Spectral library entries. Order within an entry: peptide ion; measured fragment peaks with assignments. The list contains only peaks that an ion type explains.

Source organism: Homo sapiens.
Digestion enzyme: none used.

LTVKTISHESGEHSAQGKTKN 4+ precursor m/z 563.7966
833.453 | 208 "y8"
798.876 | 122 "y15++"
789.879 | 108 "y15-H2O++"
789.393 | 140 "b15++"
746.422 | 233 "y7"
743.467 | 115 "b7"
678.323 | 110 "y13-NH3++"
675.367 | 127 "y6"
658.354 | 294 "y6-NH3"
646.991 | 150 "y18+++"
641.838 | 210 "b12++"
622.307 | 131 "y12++"
604.292 | 114 "y17+++"
547.324 | 294 "y5"
430.267 | 122 "int(TVKT)"
362.204 | 259 "y3"
354.142 | 157 "int(SHE)"
296.199 | 202 "b3-H2O"
261.156 | 269 "y2"
215.139 | 536 "b2"
197.128 | 335 "b2-H2O"
187.144 | 1000 "a2"
173.092 | 210 "y3-NH3++"
Estimated confidence: confident

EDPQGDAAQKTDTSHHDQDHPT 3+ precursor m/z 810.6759
1518.670 | 48 "y13"
1390.553 | 75 "y12"
1289.518 | 50 "y11"
1174.476 | 117 "y10"
1036.440 | 67 "y19-NH3++"
986.408 | 96 "y8"
980.925 | 125 "y18++"
971.928 | 82 "y18-H2O++"
917.389 | 85 "b17++"
894.906 | 85 "y16++"
859.371 | 94 "y15++"
849.343 | 136 "y7"
712.287 | 80 "y6"
597.264 | 61 "y5"
496.177 | 94 "int(HDQD)"
469.203 | 63 "y4"
425.179 | 48 "y7++"
398.167 | 224 "int(DPQG)"
354.177 | 107 "y3"
341.145 | 82 "int(DPQ)"
336.165 | 76 "y3-H2O"
324.125 | 66 "b3-H2O"
315.130 | 91 "int(GDAA)"
283.140 | 95 "int(PQG)"
253.093 | 46 "int(HD)"
245.076 | 107 "b2"
244.092 | 94 "int(DQ)"
235.120 | 97 "int(HP)"
227.066 | 97 "b2-H2O"
226.118 | 513 "int(PQ)"
217.118 | 1000 "y2"
217.082 | 95 "a2"
199.108 | 75 "y2-H2O"
198.123 | 154 "int(PQ-CO)"
Estimated confidence: confident